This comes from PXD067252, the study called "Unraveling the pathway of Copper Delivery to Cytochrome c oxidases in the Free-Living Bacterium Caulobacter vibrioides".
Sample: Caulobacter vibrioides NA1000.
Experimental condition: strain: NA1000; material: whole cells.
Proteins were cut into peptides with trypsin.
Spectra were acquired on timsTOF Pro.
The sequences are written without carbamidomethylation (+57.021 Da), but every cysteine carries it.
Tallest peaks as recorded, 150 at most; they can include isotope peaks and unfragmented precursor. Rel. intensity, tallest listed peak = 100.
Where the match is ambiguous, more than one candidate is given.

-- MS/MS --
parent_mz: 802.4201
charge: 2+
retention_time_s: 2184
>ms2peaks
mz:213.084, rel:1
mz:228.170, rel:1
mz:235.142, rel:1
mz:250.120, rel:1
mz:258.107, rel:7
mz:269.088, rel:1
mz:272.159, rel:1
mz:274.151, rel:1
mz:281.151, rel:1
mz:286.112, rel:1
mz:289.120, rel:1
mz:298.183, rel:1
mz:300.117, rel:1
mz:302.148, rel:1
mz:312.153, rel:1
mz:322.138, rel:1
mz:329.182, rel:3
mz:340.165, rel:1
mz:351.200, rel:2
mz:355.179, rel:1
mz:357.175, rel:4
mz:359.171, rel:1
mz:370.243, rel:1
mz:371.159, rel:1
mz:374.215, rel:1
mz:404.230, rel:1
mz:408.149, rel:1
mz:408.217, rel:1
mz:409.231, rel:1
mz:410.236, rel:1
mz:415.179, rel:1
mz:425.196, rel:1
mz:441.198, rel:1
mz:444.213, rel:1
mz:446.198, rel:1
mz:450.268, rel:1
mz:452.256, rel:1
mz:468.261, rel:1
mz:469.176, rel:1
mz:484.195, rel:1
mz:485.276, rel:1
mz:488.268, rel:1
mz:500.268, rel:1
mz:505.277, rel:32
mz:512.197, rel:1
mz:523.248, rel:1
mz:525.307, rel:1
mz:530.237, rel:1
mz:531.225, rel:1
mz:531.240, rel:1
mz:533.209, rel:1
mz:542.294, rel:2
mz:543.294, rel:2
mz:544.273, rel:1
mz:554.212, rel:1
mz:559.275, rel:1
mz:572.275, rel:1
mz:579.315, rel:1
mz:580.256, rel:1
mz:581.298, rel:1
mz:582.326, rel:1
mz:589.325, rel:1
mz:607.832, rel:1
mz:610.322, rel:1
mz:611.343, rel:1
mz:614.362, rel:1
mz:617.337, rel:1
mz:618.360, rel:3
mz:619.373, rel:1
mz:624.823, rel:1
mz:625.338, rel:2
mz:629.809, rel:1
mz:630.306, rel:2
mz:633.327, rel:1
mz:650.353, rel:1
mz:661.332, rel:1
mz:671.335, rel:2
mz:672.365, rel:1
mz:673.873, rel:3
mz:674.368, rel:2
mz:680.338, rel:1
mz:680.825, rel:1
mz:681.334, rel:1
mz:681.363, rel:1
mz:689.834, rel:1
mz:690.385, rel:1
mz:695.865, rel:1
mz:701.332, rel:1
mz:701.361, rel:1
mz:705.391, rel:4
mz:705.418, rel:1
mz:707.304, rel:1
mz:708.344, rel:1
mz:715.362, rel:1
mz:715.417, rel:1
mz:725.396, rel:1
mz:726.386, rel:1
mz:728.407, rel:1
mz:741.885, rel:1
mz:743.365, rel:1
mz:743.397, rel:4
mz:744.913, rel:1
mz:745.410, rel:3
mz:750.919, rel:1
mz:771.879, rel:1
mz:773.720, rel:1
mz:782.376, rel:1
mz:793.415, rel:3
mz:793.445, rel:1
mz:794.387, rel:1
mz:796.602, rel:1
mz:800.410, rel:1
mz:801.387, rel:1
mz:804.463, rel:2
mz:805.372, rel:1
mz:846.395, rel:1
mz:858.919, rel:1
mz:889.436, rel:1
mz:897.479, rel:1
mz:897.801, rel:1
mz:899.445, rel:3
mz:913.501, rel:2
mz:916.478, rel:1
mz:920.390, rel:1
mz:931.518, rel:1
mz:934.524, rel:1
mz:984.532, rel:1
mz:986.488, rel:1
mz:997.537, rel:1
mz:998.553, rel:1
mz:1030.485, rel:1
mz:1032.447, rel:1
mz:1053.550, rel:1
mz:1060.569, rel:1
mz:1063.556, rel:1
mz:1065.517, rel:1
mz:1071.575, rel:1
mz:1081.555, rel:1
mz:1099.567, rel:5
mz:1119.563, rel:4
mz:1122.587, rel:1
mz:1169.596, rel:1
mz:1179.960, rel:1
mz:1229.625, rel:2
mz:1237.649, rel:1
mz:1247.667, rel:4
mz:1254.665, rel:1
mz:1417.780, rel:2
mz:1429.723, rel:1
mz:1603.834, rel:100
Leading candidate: DAAVKGEEVSIPGFGK (0.99)
Modifications: none
Calculated mass: 1602.8253 Da
Precursor mass error: +0.2 ppm
Cleavages seen: 13 of 15
Source protein: DNA-binding protein HU (CCNA_02416, A0A0H3CAE3)
Observed mass: 1602.826 Da
Residues the ladder does not order: F14-K16
Peak labels:
ion	m/z
y3	351.20
y4	408.22
y5	505.28
y6	618.36
y7	705.39
y8	804.46
y11	1119.56
y12	1247.67
y13++	673.87
y14	1417.78
y15++	744.91
b3	258.11
b4	357.18
b5	485.28
b6	542.29
b7	671.34
b9	899.45
b10	986.49
b11	1099.57
y9-NH3	916.48
b8-H2O	782.38
b11-H2O	1081.56
a4	329.18
a11	1071.58
prec-H2O++	793.42
prec	1603.83
int(PGF)	302.15
int(PGFG)	359.17
int(AAVK)	370.24
int(GEEV)	415.18
y13++ isotope	674.37